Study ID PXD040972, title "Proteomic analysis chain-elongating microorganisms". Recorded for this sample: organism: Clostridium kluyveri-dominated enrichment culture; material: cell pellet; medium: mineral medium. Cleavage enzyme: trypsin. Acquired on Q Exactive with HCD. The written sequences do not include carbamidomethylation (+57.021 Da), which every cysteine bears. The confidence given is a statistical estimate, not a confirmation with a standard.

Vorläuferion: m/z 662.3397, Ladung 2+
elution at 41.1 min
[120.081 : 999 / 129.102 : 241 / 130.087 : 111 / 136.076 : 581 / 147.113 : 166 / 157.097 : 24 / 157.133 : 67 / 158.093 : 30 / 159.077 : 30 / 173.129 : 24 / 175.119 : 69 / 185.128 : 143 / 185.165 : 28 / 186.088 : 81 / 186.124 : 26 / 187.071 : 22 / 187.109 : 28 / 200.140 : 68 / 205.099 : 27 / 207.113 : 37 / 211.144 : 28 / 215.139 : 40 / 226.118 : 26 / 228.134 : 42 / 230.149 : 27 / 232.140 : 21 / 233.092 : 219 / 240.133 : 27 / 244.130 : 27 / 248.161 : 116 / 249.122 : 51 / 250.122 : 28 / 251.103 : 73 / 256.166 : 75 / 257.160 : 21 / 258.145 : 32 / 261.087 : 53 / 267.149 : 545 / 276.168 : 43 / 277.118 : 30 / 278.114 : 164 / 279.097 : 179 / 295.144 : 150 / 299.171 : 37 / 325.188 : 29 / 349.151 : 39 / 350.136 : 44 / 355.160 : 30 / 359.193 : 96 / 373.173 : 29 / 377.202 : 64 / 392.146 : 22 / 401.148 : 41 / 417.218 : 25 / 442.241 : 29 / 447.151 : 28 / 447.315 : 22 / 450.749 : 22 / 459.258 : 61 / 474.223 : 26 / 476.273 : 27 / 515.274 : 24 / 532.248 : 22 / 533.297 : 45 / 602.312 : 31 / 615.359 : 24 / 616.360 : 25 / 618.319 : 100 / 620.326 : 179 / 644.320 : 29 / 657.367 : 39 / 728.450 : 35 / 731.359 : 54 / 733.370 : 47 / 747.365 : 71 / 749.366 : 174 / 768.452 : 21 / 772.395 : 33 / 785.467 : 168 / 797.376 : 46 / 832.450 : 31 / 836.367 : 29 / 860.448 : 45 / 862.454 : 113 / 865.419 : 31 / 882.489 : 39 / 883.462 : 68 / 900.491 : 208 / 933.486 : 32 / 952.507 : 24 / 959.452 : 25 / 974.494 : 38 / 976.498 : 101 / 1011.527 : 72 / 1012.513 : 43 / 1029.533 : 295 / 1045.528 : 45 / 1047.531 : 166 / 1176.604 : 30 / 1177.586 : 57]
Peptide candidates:
1. FFEN[Deamidated]GIRPSQK, 99%
Chemical formula: C60H90N16O18; Intensity explained: 42%; Bonds covered: 8 of 10; Precursor neutral mass: 1322.665 Da
What each peak is: immonium F 120.081; y1-H2O 129.102; y1-NH3 130.087; y1 147.113; y2-H2O 257.160; y2-NH3 258.145; a2 267.149; b2 295.144; int. FEN[Deamidated] 392.146; y8-NH3^2 442.241; y8^2 450.749; y4 459.258; y9^2 515.274; y5 615.359; y6 728.450; y7 785.467; b7 865.419; y8-H2O 882.489; y8-NH3 883.462; y8 900.491; y9-H2O 1011.527; y9-NH3 1012.513; y9 1029.533; y10 1176.604